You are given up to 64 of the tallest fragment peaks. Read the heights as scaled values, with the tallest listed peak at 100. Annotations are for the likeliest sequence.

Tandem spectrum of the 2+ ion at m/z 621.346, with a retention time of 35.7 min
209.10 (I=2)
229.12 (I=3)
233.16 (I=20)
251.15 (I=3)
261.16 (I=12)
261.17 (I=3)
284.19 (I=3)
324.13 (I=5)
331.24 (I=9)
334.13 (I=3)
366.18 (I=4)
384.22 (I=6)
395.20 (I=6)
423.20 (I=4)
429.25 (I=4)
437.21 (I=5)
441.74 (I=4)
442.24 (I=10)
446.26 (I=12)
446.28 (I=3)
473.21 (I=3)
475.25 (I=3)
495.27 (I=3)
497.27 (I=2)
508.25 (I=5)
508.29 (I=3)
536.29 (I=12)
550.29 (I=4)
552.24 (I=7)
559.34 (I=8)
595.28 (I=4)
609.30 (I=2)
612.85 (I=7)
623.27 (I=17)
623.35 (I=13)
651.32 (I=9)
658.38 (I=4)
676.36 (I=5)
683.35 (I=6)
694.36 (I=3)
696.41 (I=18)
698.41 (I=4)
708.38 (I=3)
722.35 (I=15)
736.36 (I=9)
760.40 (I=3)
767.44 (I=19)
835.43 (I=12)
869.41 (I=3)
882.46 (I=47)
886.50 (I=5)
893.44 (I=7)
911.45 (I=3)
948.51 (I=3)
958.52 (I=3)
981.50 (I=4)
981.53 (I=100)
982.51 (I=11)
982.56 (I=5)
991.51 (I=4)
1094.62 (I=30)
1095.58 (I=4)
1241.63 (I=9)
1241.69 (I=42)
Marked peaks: 331.24 -> y3, 446.26 -> y4, 559.34 -> y5, 696.41 -> y6, 767.44 -> y7, 384.22 -> y7^2, 882.46 -> y8, 441.74 -> y8^2, 981.53 -> y9, 1094.62 -> y10, 261.16 -> b2, 475.25 -> b4, 683.35 -> b6, 911.45 -> b8, 982.51 -> b9, 1095.58 -> b10, 893.44 -> b8-H2O, 233.16 -> a2, 612.85 -> parent-NH3^2, 1241.69 -> parent, 229.12 -> internal ID, 366.18 -> internal HID, 423.20 -> internal VDAH, 437.21 -> internal DAHI
Likeliest peptide: FLVDAHIDAIK (prob. 99%)
Mods: none | Chemical formula: C58H92N14O16 | Theoretical neutral mass: 1240.6816 Da | Cleavages seen: 10 of 10 | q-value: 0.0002 | Protein: Hpt domain-containing protein (CCNA_01278, A0A0H3C6Y4) | Termini: one end was not made by the enzyme | Order not shown by the fragments: none

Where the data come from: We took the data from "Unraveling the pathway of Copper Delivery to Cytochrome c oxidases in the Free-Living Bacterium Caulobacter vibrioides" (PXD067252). Organism: Caulobacter vibrioides NA1000. Sample conditions: strain: NA1000; material: whole cells. Protease used: trypsin. Source instrument: timsTOF Pro.